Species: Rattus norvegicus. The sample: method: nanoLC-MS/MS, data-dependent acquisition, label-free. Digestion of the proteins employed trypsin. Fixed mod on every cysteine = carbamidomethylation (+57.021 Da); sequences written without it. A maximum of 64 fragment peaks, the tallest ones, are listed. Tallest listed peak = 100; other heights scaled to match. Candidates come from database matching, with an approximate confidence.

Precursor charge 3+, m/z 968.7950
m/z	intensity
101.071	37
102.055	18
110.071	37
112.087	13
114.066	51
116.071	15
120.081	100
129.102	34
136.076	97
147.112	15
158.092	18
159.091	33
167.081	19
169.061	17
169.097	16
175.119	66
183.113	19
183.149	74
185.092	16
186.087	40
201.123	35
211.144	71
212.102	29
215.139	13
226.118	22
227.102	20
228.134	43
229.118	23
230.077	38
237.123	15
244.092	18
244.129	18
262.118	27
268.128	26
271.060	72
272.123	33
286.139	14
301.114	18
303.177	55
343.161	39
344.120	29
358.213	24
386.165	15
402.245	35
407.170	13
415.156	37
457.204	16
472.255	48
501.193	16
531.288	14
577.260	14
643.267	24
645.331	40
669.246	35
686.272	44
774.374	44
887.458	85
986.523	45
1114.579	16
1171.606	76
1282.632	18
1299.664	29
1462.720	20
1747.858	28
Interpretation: (+43.01)-DINDNAPIFNPSTYQGQVLENEVGAR, probability 0.75
Peak identities: [(120.081, "Imm-F"), (136.076, "Imm-Y"), (887.458, "y8"), (1171.606, "y11"), (183.149, "PI-CO internal"), (211.144, "PI internal"), (175.119, "y1"), (303.177, "y3"), (472.255, "PIFN internal"), (986.523, "y9"), (686.272, "b6"), (774.374, "y7"), (228.134, "IN internal"), (645.331, "y6"), (186.087, "NA internal"), (343.161, "IND internal"), (230.077, "ND internal"), (101.071, "Imm-Q"), (415.156, "NDNA internal"), (669.246, "b6-NH3"), (201.123, "EV-CO internal"), (402.245, "y4"), (272.123, "b2"), (212.102, "NP internal"), (1299.664, "y12"), (344.120, "NDN internal"), (1747.858, "y16"), (262.118, "FN internal"), (268.128, "PST-H2O internal"), (358.213, "PIF internal"), (229.118, "EV internal"), (1462.720, "y13"), (167.081, "PS-H2O internal"), (158.092, "y1-NH3"), (102.055, "Imm-E"), (244.092, "EN internal"), (1282.632, "y12-NH3"), (244.129, "a2"), (301.114, "DNA internal"), (1114.579, "y10"), (185.092, "PS internal"), (501.193, "b4"), (169.097, "AP internal"), (457.204, "INDN internal"), (386.165, "b3"), (577.260, "PSTYQ internal"), (531.288, "y5"), (286.139, "PST internal"), (112.087, "Imm-R-NH3")]